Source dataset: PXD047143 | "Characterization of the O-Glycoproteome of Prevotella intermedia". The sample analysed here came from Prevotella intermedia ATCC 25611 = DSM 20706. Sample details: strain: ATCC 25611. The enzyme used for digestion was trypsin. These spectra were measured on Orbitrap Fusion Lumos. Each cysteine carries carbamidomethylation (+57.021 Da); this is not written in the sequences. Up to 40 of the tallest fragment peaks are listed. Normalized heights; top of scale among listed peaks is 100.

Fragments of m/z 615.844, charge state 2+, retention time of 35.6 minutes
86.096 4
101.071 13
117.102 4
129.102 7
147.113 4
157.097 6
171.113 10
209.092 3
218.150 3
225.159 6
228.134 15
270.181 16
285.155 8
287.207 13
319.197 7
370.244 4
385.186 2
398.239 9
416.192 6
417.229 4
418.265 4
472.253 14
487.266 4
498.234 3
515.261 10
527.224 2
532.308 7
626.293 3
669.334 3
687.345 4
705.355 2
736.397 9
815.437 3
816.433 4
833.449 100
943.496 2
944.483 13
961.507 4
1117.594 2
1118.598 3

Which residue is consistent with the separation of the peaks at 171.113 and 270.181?
Gap: 99.068 | Match: valine (V) | Residue mass: 99.068

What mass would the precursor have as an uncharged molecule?
The m/z less the proton mass (1.00728), all multiplied by 2, is 1229.673 Da.

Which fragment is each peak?
833.449: y8 | 270.181: b3 | 228.134: internal VQ | 472.253: y9-H2O 2+ | 944.483: y9-NH3 | 101.071: imm. Q | 515.261: internal PGFNV | 171.113: b2 | 736.397: y7 | 398.239: b4 | 285.155: internal GVQ | 532.308: y5 | 319.197: y3 | 129.102: y1-H2O | 157.097: internal GV | 416.192: internal PGFN | 417.229: y8 2+ | 418.265: y4 | 86.096: imm. L/I | 370.244: a4 | 147.113: y1 | 961.507: y9 | 816.433: y8-H2O isotope | 815.437: y8-H2O | 218.150: y2 | 1118.598: y11 isotope | 943.496: y9-H2O | 1117.594: y11

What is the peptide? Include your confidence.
{"LGVQPGFNVTAK": "99%"}

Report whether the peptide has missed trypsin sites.
It has none.

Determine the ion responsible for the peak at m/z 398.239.
That peak, m/z 398.239, is b4: the first 4 residues (LGVQ), charge 1+.